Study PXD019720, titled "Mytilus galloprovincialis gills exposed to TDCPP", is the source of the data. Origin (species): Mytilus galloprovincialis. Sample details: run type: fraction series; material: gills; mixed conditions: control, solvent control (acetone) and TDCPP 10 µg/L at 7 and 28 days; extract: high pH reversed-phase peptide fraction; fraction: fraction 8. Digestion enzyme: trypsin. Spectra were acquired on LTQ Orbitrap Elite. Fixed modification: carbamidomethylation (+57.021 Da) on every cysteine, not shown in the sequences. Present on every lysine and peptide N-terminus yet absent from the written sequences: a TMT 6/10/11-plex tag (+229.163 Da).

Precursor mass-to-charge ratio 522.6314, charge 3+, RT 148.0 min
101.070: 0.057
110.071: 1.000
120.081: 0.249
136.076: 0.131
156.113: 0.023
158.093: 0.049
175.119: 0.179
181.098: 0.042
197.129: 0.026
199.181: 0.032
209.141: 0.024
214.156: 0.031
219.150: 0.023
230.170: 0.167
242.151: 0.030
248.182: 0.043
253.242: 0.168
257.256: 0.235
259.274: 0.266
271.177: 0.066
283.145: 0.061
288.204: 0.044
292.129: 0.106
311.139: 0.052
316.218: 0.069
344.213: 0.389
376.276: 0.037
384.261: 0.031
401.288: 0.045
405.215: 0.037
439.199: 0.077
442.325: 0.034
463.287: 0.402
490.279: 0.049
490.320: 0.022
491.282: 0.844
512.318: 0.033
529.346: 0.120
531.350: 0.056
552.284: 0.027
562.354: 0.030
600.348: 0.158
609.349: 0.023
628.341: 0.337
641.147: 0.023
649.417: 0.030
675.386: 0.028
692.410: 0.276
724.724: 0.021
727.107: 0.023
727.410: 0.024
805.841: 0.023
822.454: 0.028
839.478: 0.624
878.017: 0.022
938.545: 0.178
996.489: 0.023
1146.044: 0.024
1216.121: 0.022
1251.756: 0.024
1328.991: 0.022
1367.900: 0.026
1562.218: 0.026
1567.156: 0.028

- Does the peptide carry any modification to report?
  Nope.

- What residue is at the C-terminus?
  Arginine (R)

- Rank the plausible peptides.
  #1 NFHVFYQLLR (prob. 99%)

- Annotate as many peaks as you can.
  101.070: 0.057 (imm(Q))
110.071: 1.000 (imm(H))
120.081: 0.249 (imm(F))
136.076: 0.131 (imm(Y))
156.113: 0.023 (unknown)
158.093: 0.049 (y1-NH3)
175.119: 0.179 (y1)
181.098: 0.042 (unknown)
197.129: 0.026 (unknown)
199.181: 0.032 (unknown)
209.141: 0.024 (unknown)
214.156: 0.031 (QL-CO internal)
219.150: 0.023 (unknown)
230.170: 0.167 (tag ion)
242.151: 0.030 (QL internal)
248.182: 0.043 (unknown)
253.242: 0.168 (unknown)
257.256: 0.235 (unknown)
259.274: 0.266 (unknown)
271.177: 0.066 (y2-NH3)
283.145: 0.061 (FY-CO internal)
288.204: 0.044 (y2)
292.129: 0.106 (YQ internal)
311.139: 0.052 (FY internal)
316.218: 0.069 (a1)
344.213: 0.389 (b1)
376.276: 0.037 (unknown)
384.261: 0.031 (y3-NH3)
401.288: 0.045 (y3)
405.215: 0.037 (YQL internal)
439.199: 0.077 (FYQ internal)
442.325: 0.034 (unknown)
463.287: 0.402 (a2)
490.279: 0.049 (unknown)
490.320: 0.022 (unknown)
491.282: 0.844 (b2)
512.318: 0.033 (y4-NH3)
529.346: 0.120 (y4)
531.350: 0.056 (unknown)
552.284: 0.027 (FYQL internal)
562.354: 0.030 (unknown)
600.348: 0.158 (a3)
609.349: 0.023 (unknown)
628.341: 0.337 (b3)
641.147: 0.023 (unknown)
649.417: 0.030 (unknown)
675.386: 0.028 (y5-NH3)
692.410: 0.276 (y5)
724.724: 0.021 (unknown)
727.107: 0.023 (unknown)
727.410: 0.024 (b4)
805.841: 0.023 (unknown)
822.454: 0.028 (y6-NH3)
839.478: 0.624 (y6)
878.017: 0.022 (unknown)
938.545: 0.178 (y7)
996.489: 0.023 (unknown)
1146.044: 0.024 (unknown)
1216.121: 0.022 (unknown)
1251.756: 0.024 (unknown)
1328.991: 0.022 (unknown)
1367.900: 0.026 (unknown)
1562.218: 0.026 (unknown)
1567.156: 0.028 (unknown)

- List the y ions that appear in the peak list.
  y1, y2, y3, y4, y5, y6 and y7.

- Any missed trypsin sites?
  Count: 0.

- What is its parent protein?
  Myosin I (MGAL_10B086780, A0A8B6BF42), residues 204 to 213.

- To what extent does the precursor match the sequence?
  The calculated m/z equals 522.6312; accordingly, the error equals +0.4 ppm.